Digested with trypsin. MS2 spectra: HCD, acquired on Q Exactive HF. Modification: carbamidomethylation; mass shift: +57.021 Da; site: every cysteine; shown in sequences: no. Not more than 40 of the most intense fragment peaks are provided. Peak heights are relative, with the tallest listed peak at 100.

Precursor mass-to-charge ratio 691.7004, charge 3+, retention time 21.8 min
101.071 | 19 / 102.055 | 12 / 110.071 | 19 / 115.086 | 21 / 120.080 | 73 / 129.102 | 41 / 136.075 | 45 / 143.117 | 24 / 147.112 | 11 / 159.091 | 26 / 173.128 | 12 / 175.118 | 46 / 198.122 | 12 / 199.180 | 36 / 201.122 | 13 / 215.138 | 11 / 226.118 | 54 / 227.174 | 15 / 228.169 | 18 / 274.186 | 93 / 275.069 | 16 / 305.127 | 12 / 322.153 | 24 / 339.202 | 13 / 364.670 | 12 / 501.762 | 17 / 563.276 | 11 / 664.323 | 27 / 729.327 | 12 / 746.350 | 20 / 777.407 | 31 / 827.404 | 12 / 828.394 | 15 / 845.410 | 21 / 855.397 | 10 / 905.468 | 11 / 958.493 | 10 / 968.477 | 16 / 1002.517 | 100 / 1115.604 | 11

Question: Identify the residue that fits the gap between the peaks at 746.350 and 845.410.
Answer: The interval measures 99.060 and matches valine (V), residue mass 99.068.

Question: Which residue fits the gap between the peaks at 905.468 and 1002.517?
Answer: They sit 97.049 apart, and that matches proline (P) (residue mass 97.053).

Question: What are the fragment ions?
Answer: 175.118 [y1 +R] | 274.186 [y2 +V] | 563.276 [y5 +SSD] | 664.323 [y6 +T] | 777.407 [y7 +L] | 905.468 [y8 +Q] | 1002.517 [y9 +P] | 501.762 [y9²⁺] | 1115.604 [y10 +L] | 746.350 [b8] | 845.410 [b9 +V] | 958.493 [b10 +I] | 827.404 [b9-H2O] | 101.071 [a1] | 198.122 [internal PQ-CO] | 199.180 [internal IL-CO] | 215.138 [internal LT] | 226.118 [internal PQ] | 227.174 [internal IL] | 339.202 [internal LPQ] | 120.080 [immonium F]

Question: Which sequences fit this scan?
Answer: QFGPSASAVILPQLTSSDVR
Conf.: 99%
Other possibilities: nothing close

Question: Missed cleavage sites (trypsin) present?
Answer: None were missed.

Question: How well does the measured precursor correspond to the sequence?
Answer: By calculation the m/z is 691.7040, which means an error of -5.2 ppm.

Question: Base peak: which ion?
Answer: m/z 1002.517 represents y9, namely the last 9 residues (PQLTSSDVR), charge 1+.